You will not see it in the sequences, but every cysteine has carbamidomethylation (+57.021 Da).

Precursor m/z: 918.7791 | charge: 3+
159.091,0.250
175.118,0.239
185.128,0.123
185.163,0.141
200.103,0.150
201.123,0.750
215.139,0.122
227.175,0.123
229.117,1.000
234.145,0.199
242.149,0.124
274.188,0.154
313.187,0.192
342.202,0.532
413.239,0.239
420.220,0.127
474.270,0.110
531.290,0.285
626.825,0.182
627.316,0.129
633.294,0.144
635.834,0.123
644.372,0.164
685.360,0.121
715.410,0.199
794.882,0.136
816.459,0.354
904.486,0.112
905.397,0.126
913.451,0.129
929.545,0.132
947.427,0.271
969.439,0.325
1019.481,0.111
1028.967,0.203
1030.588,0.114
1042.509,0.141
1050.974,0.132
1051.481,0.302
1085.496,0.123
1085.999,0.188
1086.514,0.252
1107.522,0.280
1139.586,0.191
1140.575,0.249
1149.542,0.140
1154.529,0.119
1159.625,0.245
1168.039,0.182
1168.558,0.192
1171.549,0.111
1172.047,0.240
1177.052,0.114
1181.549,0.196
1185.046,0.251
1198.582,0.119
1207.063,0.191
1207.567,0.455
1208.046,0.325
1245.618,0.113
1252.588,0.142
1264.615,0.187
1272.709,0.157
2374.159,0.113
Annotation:
W immonium: 159.091
a(2): 201.123
b(2): 229.117
y(2): 234.145
int LAQ: 313.187
b(3): 342.202
b(4): 413.239
y(3): 420.220
y(17)++: 969.439
y(18)++: 1050.974
y(18)++ isotope: 1051.481
y(19)++: 1107.522
y(9): 1139.586
y(20)++: 1171.549
y(20)++ isotope: 1172.047
y(21)++: 1207.063
y(21)++ isotope: 1207.567
Proposed sequence: DLLAQLYPSFAEGATPFFTLNWSK with a potassium ion in place of a proton (+37.956 Da); the site is not settled [40%]
Measured neutral mass: 2753.315 Da

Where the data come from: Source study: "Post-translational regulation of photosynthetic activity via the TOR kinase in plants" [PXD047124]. The sample under study is from Nicotiana benthamiana. Sample conditions: material: leaf; treatment: biotin labelling; time: 30 min; extract: streptavidin enrichment of biotinylated proteins. Protease: trypsin. Instrument: Q Exactive; fragmentation: HCD.